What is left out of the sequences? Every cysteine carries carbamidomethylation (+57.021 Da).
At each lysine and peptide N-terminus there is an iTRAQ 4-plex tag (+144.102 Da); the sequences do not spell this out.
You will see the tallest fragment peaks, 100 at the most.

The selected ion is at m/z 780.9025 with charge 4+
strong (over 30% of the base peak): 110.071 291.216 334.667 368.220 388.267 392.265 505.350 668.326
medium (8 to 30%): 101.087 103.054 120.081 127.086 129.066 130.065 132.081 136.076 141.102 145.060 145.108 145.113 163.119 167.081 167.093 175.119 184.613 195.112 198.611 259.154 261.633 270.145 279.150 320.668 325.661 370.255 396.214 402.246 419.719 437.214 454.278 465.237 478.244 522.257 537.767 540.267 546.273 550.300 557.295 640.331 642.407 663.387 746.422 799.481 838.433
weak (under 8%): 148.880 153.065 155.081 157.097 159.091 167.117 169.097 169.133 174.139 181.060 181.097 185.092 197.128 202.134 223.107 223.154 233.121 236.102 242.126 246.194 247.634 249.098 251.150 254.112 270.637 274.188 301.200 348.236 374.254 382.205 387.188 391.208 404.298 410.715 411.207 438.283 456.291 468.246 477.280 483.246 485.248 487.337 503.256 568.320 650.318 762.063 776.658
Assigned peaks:
y1	291.22
y2	392.27
y3	505.35
y4	642.41
b1	202.13
b2	259.15
b3	396.21
b3^2	198.61
b4	483.25
b4^2	242.13
b5	540.27
b5^2	270.64
b6	668.33
b6^2	334.67
b7^2	391.21
b8	838.43
b8^2	419.72
b9^2	468.25
b13^2	640.33
y1-17	274.19
y2-18	374.25
y3-18	487.34
b4-18	465.24
b4-18^2	233.12
b5-18	522.26
b5-18^2	261.63
b6-18	650.32
b6-18^2	325.66
b7-18^2	382.21
b8-18^2	410.72
b8-17^2	411.21
b10-17^2	503.26
b11-18^2	546.27
a1	174.14
a3	368.22
p-17^4	776.66
int GP-28	127.09
int AP-28	141.10
int SG	145.06
int GP	155.08
int PS-28	157.10
int PS-18	167.08
int AP	169.10
int PS	185.09
int HL-28	223.15
int HL	251.15
Imm-H	110.07
Imm-F	120.08
Matches:
#1 GGHSGQLGPSSVAPSFRPEDELEHLTK	99%
Modified residues: only the fixed ones
Chemical formula: C130[13C]6H214N38[15N]2O44
Theoretical neutral mass: 3119.5880 Da
Mass error: -2.3 ppm
Matched intensity: 57%
Protein match: Lipoma-preferred partner (LPP, Q93052)
Position in protein: 372-398
Taxon: Homo sapiens

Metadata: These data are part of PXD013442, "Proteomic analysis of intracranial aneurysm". The sample was taken from Homo sapiens. Pooled tissue disrupted in liquid nitrogen, lysed in 0.5% SDS/100 mM TEAB, BCA assay; serum pooled and depleted with MARS-14 column; iTRAQ labelling; LC-MS/MS on LTQ Orbitrap. Recorded for this sample: material: brain vessel tissue; groups in itraq mix: control and three intracranial aneurysm subgroups (pooled). Cleavage enzyme: trypsin. The instrument in this experiment was LTQ Orbitrap; ions were fragmented by HCD.